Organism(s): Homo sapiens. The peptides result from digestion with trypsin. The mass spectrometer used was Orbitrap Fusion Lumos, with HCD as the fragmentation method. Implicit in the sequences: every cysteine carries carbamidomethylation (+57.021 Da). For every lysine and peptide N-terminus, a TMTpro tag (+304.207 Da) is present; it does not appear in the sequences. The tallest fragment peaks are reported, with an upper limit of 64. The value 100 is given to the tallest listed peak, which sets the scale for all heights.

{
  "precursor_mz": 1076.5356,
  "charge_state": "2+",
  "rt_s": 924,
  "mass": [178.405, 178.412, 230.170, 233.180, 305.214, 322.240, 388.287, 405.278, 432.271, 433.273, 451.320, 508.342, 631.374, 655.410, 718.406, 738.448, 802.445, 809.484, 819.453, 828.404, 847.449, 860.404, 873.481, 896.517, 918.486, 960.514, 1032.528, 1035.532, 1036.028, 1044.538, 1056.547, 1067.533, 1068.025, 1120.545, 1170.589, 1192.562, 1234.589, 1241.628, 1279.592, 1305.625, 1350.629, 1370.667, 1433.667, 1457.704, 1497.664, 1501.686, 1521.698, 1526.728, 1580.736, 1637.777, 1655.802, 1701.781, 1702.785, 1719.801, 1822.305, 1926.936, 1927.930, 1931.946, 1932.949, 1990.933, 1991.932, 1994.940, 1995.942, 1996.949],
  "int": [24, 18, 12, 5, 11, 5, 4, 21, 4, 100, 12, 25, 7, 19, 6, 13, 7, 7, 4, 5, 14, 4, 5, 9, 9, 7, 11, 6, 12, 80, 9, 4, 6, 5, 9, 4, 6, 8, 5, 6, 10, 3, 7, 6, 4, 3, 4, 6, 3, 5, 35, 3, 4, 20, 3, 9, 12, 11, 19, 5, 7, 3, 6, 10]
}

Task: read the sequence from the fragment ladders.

At charge 2+, a precursor m/z of 1076.5356 gives a neutral mass of 2151.057 Da.

Starting from water plus a proton (19.018), the y series reads from the C-terminus:
y1 451.320: +432.302 = K(+304.21)
y2 508.342: +57.022 = G
y3 655.410: +147.068 = F
y4 802.445: +147.035 = M(+15.99)
y5 873.481: +71.036 = A
y6 960.514: +87.033 = S
y7 1120.545: +160.031 = C(+57.02)
y8 1234.589: +114.044 = N
y9 1305.625: +71.036 = A
y11 1521.698: +216.073 = possibly D + T, or E + S (order not shown)
y13 1719.801: +198.103 = possibly P + T (order not shown)
What remains between the final y ion and the whole peptide (MH+)? 432.26 = Q with the terminal +304.21

b ladder (N-terminus first), start = proton (1.007):
b1 433.273: +432.266 = Q with the terminal +304.21
b3 631.374: +198.101 = possibly P + T (order not shown)
b4 718.406: +87.032 = S
b5 847.449: +129.043 = E
b6 918.486: +71.037 = A
b7 1032.528: +114.042 = N
b8 1192.562: +160.034 = C(+57.02)
b9 1279.592: +87.030 = S
b10 1350.629: +71.037 = A
b11 1497.664: +147.035 = M(+15.99)
From the last b ion to the whole peptide (MH+, less water): 636.39 = residues not identified by this step

These steps get as far as Q<gap 198.101>SEANCSAM(ox)FGK, leaving the gaps open.

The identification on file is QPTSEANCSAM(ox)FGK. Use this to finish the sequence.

- PT: calculated 198.100, observed 198.101
Peptide mass: 2151.059 Da (calculated).

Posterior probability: 99%
Fragment ions:
451.320  y1
508.342  y2
655.410  y3
802.445  y4
873.481  y5
960.514  y6
1120.545  y7
1234.589  y8
1305.625  y9
1521.698  y11
1719.801  y13
860.404  y13^2
433.273  b1
631.374  b3
718.406  b4
847.449  b5
918.486  b6
1032.528  b7
1192.562  b8
1279.592  b9
1350.629  b10
1497.664  b11
738.448  y4-CH4SO
809.484  y5-CH4SO
896.517  y6-CH4SO
1056.547  y7-CH4SO
1170.589  y8-CH4SO
1241.628  y9-CH4SO
1370.667  y10-CH4SO
1457.704  y11-CH4SO
1655.802  y13-CH4SO
1702.785  y13-NH3
828.404  y13-CH4SO^2
1433.667  b11-CH4SO
1580.736  b12-CH4SO
405.278  a1
819.453  a5
1044.538  precursor-CH4SO^2
1067.533  precursor-H2O^2
1068.025  precursor-NH3^2
305.214  intact tag